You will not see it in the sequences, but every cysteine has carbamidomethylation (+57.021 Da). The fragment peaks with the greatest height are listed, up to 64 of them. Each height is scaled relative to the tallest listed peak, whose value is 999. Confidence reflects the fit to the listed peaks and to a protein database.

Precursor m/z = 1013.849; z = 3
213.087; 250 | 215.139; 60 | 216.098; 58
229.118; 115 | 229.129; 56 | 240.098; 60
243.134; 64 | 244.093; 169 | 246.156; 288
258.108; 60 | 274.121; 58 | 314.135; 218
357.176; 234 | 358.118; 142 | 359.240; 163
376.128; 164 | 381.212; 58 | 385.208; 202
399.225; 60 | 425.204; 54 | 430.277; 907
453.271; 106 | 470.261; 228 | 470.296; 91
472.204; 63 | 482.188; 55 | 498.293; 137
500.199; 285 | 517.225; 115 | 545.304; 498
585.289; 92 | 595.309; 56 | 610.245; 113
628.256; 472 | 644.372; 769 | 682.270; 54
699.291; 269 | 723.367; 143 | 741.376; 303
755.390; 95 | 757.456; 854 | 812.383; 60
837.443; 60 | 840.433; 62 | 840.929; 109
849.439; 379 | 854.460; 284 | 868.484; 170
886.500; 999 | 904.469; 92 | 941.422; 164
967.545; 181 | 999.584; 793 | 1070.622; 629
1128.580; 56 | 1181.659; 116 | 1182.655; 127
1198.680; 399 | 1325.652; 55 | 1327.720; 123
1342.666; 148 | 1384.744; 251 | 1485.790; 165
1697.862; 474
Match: LGVDIDQLLCSQPDTGEQALEIVDALAR
Reliability: 0.99
Other contenders: n/a
Chemical formula: C129H215N35O47S
Bond coverage: 19 of 27
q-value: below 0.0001
From protein: Protein RecA (recA, B6ENH8)
Location: 106-133
Taxon: Aliivibrio salmonicida
Observed mass: 3038.525 Da
Residues whose order the peaks leave open: L1-D4, D6-Q7, C10-Q12, P13-D14, A27-R28
Ions assigned:
213.087: internal PD
215.139: internal LE-CO
216.098: internal SQ
229.118: internal DI
229.129: y2-NH3
240.098: internal EQ-H2O
243.134: internal LE
244.093: internal DQ
246.156: y2
258.108: internal EQ
274.121: internal LC
314.135: internal PDT
357.176: internal IDQ
358.118: internal CSQ-H2O
359.240: y3
376.128: internal CSQ
385.208: b4
399.225: internal IVDA
430.277: y4
470.261: internal IDQL
470.296: a5
472.204: internal DIDQ
498.293: b5
500.199: internal PDTGE
545.304: y5
595.309: b6-H2O
628.256: internal PDTGEQ
644.372: y6
723.367: b7-H2O
741.376: b7
757.456: y7
837.443: b8-NH3
840.433: y16-H2O^2+
840.929: y16-NH3^2+
849.439: y16^2+
854.460: b8
868.484: y8-H2O
886.500: y8
904.469: y17-H2O^2+
967.545: b9
999.584: y9
1070.622: y10
1181.659: y11-NH3
1182.655: y11-NH3 isotope
1198.680: y11
1325.652: b12-NH3
1327.720: y12
1342.666: b12
1384.744: y13
1485.790: y14
1697.862: y16

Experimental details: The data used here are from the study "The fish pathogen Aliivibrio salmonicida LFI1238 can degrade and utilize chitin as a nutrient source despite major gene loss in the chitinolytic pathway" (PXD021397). organism=Aliivibrio salmonicida LFI1238. Cultures in minimal medium with 1% beta-chitin harvested at mid-exponential phase; supernatant, pellet and chitin-bound fractions; BugBuster lysis, TCA precipitation, short SDS-gel cleanup, in-gel trypsin digestion, C18 ZipTip; label-free LC-MS/MS on Q Exactive. Recorded for this sample: strain: LFI1238; medium: minimal medium with 1% beta-chitin as sole carbon source; time: mid-exponential phase. The enzyme used for digestion was trypsin. Setup: Q Exactive, HCD.